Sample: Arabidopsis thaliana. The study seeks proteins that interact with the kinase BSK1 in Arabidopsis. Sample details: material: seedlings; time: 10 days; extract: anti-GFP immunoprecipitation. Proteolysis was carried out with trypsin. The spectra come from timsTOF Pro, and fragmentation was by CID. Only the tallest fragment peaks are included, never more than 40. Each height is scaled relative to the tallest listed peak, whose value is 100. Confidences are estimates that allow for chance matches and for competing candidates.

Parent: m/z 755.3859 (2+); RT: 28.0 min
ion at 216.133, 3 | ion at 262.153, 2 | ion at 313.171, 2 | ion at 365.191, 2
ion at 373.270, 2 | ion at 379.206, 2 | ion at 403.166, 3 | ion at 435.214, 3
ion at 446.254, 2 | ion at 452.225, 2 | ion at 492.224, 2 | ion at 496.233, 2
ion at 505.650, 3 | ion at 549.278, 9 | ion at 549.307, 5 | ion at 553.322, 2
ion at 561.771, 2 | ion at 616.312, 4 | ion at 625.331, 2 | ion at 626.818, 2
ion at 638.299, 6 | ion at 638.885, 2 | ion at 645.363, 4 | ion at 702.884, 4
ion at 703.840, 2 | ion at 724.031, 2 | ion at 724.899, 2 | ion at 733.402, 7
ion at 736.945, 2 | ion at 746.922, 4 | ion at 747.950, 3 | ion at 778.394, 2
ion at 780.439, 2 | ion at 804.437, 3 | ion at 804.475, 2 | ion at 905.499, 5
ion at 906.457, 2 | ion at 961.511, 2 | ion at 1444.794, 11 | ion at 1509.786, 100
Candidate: M(ox)SKEITALAPSSMK (90%)
PTMs: oxidation on M1; Elemental formula: C63H112N16O22S2; Theoretical neutral mass: 1508.7579 Da; Precursor error: -0.4 ppm; Explained intensity: 59%; Backbone bonds with an ion: 7 of 13; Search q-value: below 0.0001; Measured neutral mass: 1508.757 Da; Residues the ladder does not order: M1-E4, L8-A9, S12-K14
Fragment assignments: 365.191 y3, 452.225 y4, 492.224 b4, 549.278 y5, 733.402 y7, 804.437 y8, 905.499 y9, 961.511 b9, 1509.786 precursor